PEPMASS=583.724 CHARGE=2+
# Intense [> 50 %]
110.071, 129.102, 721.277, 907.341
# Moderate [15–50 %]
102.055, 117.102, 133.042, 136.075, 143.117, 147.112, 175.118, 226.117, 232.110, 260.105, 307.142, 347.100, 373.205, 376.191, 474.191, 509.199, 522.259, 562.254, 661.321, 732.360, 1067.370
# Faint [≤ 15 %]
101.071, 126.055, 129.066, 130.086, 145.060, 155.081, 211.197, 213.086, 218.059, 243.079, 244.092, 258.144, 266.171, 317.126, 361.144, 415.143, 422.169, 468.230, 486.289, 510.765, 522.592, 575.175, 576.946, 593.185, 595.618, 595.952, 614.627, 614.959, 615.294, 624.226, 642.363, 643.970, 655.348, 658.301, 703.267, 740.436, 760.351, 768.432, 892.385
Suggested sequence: VC[Carbamidomethyl]GEPDSDC[Carbamidomethyl]K
Conf.: very strong, 99%
Elemental formula: C44H71N13O20S2
Bonds covered: 9 of 9
Source protein: Metalloendopeptidase (LOC116290089, A0A6P8HBG8)
Neutral mass: 1165.433 Da
Labelled peaks: 102.06 E immonium | 129.10 y1-H2O | 130.09 y1-NH3 | 133.04 C(cam) immonium | 147.11 y1 | 232.11 a2 | 260.11 b2 | 307.14 y2 | 317.13 b3 | 347.10 int. C[Carbamidomethyl]GE | 361.14 y6^2 | 415.14 int. PDSD | 422.17 y3 | 509.20 y4 | 575.18 int. PDSDC[Carbamidomethyl] | 624.23 y5 | 703.27 y6-H2O | 721.28 y6 | 907.34 y8 | 1067.37 y9

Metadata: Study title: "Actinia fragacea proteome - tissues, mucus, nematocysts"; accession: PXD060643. organism=Actinia fragacea. Conditions of this sample: extract: SDT buffer protein extract, trypsin digest. The digest was prepared with trypsin. Fragmentation was carried out by HCD, with Q Exactive HF as the instrument.